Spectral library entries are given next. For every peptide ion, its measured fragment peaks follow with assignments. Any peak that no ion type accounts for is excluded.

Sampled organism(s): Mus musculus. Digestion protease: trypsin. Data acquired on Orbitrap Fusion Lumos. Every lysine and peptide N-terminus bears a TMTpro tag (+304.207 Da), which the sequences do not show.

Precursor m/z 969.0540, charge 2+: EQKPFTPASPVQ
147.076:5122(y1) 157.097:578(internal SP-CO) 169.097:553(internal PA)
169.133:3186(internal PV-CO) 185.092:1005(internal SP) 197.128:2964(internal PV)
246.144:2261(y2) 256.129:1709(internal PAS) 266.150:570(internal SPV-H2O)
284.160:1052(internal SPV) 305.214:4077(whole tag) 343.197:5214(y3)
346.175:663(internal PFT) 406.262:796(a1) 430.229:1733(y4)
434.257:2607(b1) 452.250:814(internal PASPV) 561.369:877(internal QK)
562.315:2042(b2) 598.319:2440(y6) 601.298:559(internal PFTPAS)
943.487:643(y9) 966.621:2483(a3) 994.617:9857(b3)
1210.739:956(a5) 1238.738:4292(b5) 1311.790:2868(a6)
1321.776:2462(b6-H2O) 1339.785:9999(b6) 1479.879:1788(a8)
1507.876:3977(b8) 1566.913:1710(a9) 1576.896:3474(b9-H2O)
1594.906:4223(b9) 1791.027:735(b11)
How sure: confident, 99%

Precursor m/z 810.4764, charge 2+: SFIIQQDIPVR
120.081:896(Imm-F) 175.119:3000(y1) 305.214:2077(whole tag)
354.214:2012(y3-NH3) 371.240:2946(y3) 372.151:597(internal QQD)
392.246:1372(b1) 484.324:9999(y4) 539.314:1540(b2)
624.405:778(a3) 652.399:2583(b3) 765.483:1481(b4)
855.467:742(y7) 893.541:906(b5) 968.553:1092(y8)
1136.628:2680(b7) 1228.702:732(y10)
How sure: confident, 99%